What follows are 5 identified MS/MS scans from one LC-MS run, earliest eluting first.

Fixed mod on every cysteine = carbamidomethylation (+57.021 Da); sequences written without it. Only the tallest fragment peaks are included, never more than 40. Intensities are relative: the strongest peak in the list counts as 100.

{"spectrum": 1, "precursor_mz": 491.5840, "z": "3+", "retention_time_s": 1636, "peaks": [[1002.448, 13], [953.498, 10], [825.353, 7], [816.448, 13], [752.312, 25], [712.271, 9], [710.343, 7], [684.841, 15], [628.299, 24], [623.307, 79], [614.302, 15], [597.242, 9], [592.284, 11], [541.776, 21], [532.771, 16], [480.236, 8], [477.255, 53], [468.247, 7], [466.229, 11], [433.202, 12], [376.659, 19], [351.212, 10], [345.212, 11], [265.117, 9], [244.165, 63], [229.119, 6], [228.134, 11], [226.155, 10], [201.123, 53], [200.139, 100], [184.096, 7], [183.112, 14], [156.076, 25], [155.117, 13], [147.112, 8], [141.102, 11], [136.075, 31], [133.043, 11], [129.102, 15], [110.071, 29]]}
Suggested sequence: NIYEHDDKLTPK - secure, 99%
PTMs: none | Calculated monoisotopic mass: 1471.7307 Da | Precursor mass error: -0.4 ppm | Bonds covered: 8 of 11 | Source protein: Radixin (RDX, P35241) | Location: 226-237 | Residues the ladder does not order: N1-I2, D7-L9
Fragment annotation:
147.11  y1
244.17  y2
345.21  y3
351.21  y6^2
816.45  y7
953.50  y8
477.26  y8^2
541.78  y9^2
623.31  y10^2
228.13  b2
129.10  y1-H2O
226.16  y2-H2O
468.25  y8-H2O^2
532.77  y9-H2O^2
614.30  y10-H2O^2
200.14  a2
110.07  imm(H)
136.08  imm(Y)

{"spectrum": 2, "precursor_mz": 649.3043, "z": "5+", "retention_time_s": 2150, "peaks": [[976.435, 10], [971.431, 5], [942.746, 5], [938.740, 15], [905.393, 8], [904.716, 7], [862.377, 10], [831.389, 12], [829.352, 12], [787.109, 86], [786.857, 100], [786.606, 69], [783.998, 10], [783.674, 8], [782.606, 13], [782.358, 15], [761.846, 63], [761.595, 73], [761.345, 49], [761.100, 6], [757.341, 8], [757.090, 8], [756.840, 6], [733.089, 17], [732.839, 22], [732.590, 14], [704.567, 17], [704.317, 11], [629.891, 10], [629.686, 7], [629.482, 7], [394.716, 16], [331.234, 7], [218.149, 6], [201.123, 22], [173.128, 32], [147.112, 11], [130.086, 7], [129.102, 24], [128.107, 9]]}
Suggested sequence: VTDLTKVHTECCHGDLLECADDRADLAK - probable, 90%
PTMs: only the fixed ones | Calculated monoisotopic mass: 3241.4802 Da | Precursor mass error: +1.5 ppm | Bonds covered: 11 of 27 | Source protein: Albumin (ALB, P02768) | Location: 259-286 | Residues the ladder does not order: V1-T2, T5-K6, T9-H13, G14-D21, D22-D25
Fragment annotation:
147.11  y1
218.15  y2
331.23  y3
394.72  y7^2
831.39  y15^2
783.67  y20^3
829.35  y21^3
862.38  y22^3
938.74  y24^3
976.44  y25^3
201.12  b2
971.43  b25^3
129.10  y1-H2O
130.09  y1-NH3
782.36  b13-H2O^2
173.13  a2

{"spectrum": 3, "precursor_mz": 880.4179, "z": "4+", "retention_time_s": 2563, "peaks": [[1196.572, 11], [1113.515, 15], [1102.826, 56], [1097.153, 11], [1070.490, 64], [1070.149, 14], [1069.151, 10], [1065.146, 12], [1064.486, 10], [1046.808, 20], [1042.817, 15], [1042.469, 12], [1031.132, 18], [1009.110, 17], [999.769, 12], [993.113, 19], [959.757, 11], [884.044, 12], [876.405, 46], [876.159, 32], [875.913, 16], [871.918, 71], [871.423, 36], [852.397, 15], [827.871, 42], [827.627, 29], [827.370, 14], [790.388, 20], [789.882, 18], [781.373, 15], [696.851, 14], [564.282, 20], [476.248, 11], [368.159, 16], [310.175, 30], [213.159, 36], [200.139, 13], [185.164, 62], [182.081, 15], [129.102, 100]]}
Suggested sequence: LVTDLTKVHTECCHGDLLECADDRADLAKY - probable, 90%
PTMs: only the fixed ones | Calculated monoisotopic mass: 3517.6276 Da | Precursor mass error: +4.2 ppm | Bonds covered: 9 of 29 | Source protein: Albumin (ALB, P02768) | Location: 258-287 | Residues the ladder does not order: L1-V2, D4-L5, T6-G15, D16-D22, D23-D26
Fragment annotation:
182.08  y1
310.18  y2
476.25  y8^2
993.11  y25^3
1069.15  y27^3
1102.83  y28^3
827.37  y28^4
213.16  b2
876.41  b15^2
1009.11  b26^3
1046.81  b27^3
1070.49  b28^3
185.16  a2
875.91  p-H2O^4
876.16  p-NH3^4
200.14  AK internal
827.63  y28^4+i
827.87  y28^4+2i

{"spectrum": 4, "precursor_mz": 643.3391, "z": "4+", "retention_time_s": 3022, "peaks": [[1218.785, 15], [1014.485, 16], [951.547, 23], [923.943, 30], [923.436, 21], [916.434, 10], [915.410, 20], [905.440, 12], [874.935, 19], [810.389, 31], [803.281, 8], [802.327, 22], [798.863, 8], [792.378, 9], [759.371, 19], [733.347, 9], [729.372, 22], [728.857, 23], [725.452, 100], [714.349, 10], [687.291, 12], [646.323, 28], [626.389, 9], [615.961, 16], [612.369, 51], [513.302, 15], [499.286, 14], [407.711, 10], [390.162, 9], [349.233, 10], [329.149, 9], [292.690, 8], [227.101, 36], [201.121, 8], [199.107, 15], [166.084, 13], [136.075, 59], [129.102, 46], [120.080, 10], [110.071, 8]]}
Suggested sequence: VGDKVLLPEYGGTKVVLDDKDYF - secure, 99%
PTMs: none | Calculated monoisotopic mass: 2569.3316 Da | Precursor mass error: -1.7 ppm | Bonds covered: 12 of 22 | Source protein: 10 kDa heat shock protein, mitochondrial (HSPE1, P61604) | Location: 67-89 | Residues the ladder does not order: V1-V5, G11-V15, D19-D21
Fragment annotation:
166.08  y1
329.15  y2
687.29  y5
802.33  y6
915.41  y7
1014.49  y8
728.86  y13^2
810.39  y14^2
874.94  y15^2
923.44  y16^2
615.96  y16^3
499.29  b5
612.37  b6
725.45  b7
951.55  b9
129.10  a2
199.11  PE-CO internal
227.10  PE internal
390.16  PEY internal
120.08  imm(F)
136.08  imm(Y)
923.94  y16^2+i

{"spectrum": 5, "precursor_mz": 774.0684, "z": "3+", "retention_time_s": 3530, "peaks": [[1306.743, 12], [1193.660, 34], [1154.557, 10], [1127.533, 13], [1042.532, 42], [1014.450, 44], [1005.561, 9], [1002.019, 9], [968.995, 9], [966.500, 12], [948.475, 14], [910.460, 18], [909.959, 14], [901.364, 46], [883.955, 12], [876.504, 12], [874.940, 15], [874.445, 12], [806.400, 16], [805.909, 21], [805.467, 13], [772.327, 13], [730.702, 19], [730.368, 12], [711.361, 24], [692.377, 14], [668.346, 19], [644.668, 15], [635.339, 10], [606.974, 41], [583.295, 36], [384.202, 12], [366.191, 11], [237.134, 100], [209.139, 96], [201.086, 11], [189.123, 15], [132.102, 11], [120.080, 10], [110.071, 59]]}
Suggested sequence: HVFGESDELIGQKVAHALAEGL - secure, 99%
PTMs: none | Calculated monoisotopic mass: 2319.1859 Da | Precursor mass error: -1.1 ppm | Bonds covered: 13 of 21 | Source protein: Triosephosphate isomerase (TPI1, P60174) | Location: 101-122 | Residues the ladder does not order: H1-V2, G4-D7, G11-A15
Fragment annotation:
132.10  y1
189.12  y2
1193.66  y12
1306.74  y13
969.00  y19^2
1042.53  y20^2
237.13  b2
384.20  b3
772.33  b7
901.36  b8
1014.45  b9
1127.53  b10
805.91  b15^2
874.45  b16^2
909.96  b17^2
966.50  b18^2
1002.02  b19^2
692.38  y7-H2O
366.19  b3-H2O
209.14  a2
201.09  AE internal
110.07  imm(H)
120.08  imm(F)
874.94  b16^2+i
910.46  b17^2+i

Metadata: Derived from Homo sapiens. Fragmentation = HCD.